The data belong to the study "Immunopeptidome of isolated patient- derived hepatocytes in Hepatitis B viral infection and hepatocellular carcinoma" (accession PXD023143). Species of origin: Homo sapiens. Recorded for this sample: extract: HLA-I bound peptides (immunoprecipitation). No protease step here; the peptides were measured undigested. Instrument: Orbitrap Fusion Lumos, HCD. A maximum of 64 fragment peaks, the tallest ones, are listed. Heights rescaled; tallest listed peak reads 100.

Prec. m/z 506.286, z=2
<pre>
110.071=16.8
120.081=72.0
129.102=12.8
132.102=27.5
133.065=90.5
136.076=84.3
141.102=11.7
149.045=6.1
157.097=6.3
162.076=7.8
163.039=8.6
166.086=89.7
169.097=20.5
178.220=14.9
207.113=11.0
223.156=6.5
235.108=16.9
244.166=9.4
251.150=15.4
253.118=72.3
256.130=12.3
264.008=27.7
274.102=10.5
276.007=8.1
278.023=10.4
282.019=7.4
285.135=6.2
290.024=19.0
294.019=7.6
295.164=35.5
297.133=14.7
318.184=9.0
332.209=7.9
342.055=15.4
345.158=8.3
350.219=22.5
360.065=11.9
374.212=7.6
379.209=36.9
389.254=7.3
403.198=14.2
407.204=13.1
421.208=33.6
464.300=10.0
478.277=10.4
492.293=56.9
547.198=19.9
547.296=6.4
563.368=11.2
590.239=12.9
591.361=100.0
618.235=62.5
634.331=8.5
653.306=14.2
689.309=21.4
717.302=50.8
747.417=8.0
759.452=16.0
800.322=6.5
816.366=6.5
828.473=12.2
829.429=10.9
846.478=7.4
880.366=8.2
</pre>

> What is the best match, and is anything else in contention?
IQHLVPASF
Match probability: 0.98

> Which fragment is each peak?
110.071,H immonium
120.081,F immonium
166.086,y1
235.108,y2-H2O
253.118,y2
256.130,int PAS
350.219,int HLV
379.209,b3
403.198,y4-H2O
421.208,y4
464.300,a4
478.277,int QHLV
492.293,b4
563.368,a5
591.361,b5
759.452,b7
828.473,b8-H2O
846.478,b8